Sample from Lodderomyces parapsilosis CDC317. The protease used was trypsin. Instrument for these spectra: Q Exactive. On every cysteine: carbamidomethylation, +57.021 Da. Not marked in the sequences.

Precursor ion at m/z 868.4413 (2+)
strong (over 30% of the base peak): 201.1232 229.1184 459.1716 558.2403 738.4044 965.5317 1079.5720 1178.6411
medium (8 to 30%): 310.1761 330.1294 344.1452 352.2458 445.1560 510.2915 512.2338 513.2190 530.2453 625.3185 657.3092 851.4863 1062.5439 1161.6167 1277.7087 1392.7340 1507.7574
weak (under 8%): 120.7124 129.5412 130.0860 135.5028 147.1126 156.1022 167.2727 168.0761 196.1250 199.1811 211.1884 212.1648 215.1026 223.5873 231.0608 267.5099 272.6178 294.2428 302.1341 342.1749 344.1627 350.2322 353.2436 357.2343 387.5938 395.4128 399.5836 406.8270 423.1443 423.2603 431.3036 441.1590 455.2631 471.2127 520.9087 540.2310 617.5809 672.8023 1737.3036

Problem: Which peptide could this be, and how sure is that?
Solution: DLDDVVNNLLDSLYK (almost certain)

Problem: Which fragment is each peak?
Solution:
* 130.0860 = y1-NH3
* 147.1126 = y1
* 201.1232 = a2
* 215.1026 = int(DV)
* 229.1184 = b2
* 231.0608 = int(DD)
* 310.1761 = y2
* 330.1294 = int(DDV)
* 342.1749 = int(NNL)
* 344.1452 = b3
* 423.2603 = y3
* 441.1590 = b4-H2O
* 455.2631 = int(NNLL)
* 459.1716 = b4
* 510.2915 = y4
* 530.2453 = a5
* 540.2310 = b5-H2O
* 558.2403 = b5
* 625.3185 = y5
* 657.3092 = b6
* 738.4044 = y6
* 851.4863 = y7
* 965.5317 = y8
* 1062.5439 = y9-NH3
* 1079.5720 = y9
* 1161.6167 = y10-NH3
* 1178.6411 = y10
* 1277.7087 = y11
* 1392.7340 = y12
* 1507.7574 = y13

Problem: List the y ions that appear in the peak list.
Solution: y1, y2, y3, y4, y5, y6, y7, y8, y9, y10, y11, y12 and y13.

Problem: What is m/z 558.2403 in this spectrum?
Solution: m/z 558.2403 corresponds to b5, i.e. the first 5 residues (DLDDV), charge 1+.

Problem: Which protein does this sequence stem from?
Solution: Opaque-phase-specific protein OP4 (CPAR2_107330, G8B8B3, Candida parapsilosis), residues 207 to 221.